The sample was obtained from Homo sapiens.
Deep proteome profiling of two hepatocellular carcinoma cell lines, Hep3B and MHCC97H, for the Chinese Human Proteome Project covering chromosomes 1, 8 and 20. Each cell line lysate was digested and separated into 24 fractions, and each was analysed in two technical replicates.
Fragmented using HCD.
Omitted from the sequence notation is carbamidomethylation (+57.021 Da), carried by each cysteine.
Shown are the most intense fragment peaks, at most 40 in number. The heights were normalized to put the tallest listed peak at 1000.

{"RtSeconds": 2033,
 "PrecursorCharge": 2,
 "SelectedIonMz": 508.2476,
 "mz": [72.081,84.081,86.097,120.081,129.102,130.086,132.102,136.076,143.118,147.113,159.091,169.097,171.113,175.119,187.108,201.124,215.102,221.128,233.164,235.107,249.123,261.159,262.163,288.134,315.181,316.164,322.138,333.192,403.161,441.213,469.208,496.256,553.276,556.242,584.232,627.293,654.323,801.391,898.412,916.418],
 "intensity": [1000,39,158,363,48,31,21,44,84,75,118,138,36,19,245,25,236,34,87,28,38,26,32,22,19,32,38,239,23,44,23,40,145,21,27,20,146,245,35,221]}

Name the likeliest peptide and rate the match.
VDFTGYWK (0.99)

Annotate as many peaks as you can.
immonium V: 72.081
immonium K-NH3: 84.081
immonium F: 120.081
y1-H2O: 129.102
y1-NH3: 130.086
immonium Y: 136.076
y1: 147.113
immonium W: 159.091
a2: 187.108
b2: 215.102
internal-FT-CO: 221.128
internal-FT: 249.123
y2-H2O: 315.181
y2-NH3: 316.164
internal-TGY: 322.138
y2: 333.192
internal-FTGY: 469.208
y3: 496.256
y4: 553.276
y5: 654.323
y6: 801.391
y7-H2O: 898.412
y7: 916.418

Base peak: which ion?
It is immonium V at m/z 72.081: the immonium ion of valine.

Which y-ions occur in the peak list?
y1, y2, y3, y4, y5, y6 and y7.